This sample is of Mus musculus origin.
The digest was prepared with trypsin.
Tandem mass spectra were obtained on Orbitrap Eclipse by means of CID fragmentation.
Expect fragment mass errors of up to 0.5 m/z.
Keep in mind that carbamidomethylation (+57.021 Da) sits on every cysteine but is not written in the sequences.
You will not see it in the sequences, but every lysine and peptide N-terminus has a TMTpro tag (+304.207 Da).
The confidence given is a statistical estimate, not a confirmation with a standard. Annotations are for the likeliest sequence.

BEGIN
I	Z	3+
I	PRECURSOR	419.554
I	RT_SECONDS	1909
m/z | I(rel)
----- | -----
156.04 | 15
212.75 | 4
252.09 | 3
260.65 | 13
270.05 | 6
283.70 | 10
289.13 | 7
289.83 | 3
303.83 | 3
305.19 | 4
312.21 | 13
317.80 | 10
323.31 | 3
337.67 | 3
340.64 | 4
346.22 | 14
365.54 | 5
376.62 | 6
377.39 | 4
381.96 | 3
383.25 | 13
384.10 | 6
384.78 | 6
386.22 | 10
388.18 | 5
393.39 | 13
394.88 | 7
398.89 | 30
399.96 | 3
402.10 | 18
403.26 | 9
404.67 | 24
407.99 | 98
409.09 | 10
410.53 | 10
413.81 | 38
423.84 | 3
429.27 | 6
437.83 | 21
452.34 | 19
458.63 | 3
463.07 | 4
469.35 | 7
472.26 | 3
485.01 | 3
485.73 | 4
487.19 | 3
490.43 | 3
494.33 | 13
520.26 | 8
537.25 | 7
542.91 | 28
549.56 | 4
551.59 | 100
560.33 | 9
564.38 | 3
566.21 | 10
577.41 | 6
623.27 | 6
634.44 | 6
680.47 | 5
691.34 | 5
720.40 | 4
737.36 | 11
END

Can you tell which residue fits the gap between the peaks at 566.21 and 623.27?
Delta = 57.06; match: glycine (G) (residue mass 57.02).

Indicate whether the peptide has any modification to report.
Modifications to report: none.

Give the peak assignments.
  156.04 y1 +H
  270.05 y2 +N
  383.25 y3 +I
  520.26 y4 +H
  260.65 y4^2+
  577.41 y5 +G
  289.13 y5^2+
  317.80 y6^2+ +G
  691.34 y7 +G
  346.22 y7^2+
  452.34 b1 +F
  566.21 b2 +N
  623.27 b3 +G
  680.47 b4 +G
  737.36 b5 +G
  437.83 b6^2+ +H
  494.33 b7^2+ +I
  551.59 b8^2+ +N
  413.81 precursor-H2O^3+

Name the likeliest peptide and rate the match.
FNGGGHINH, probability 0.99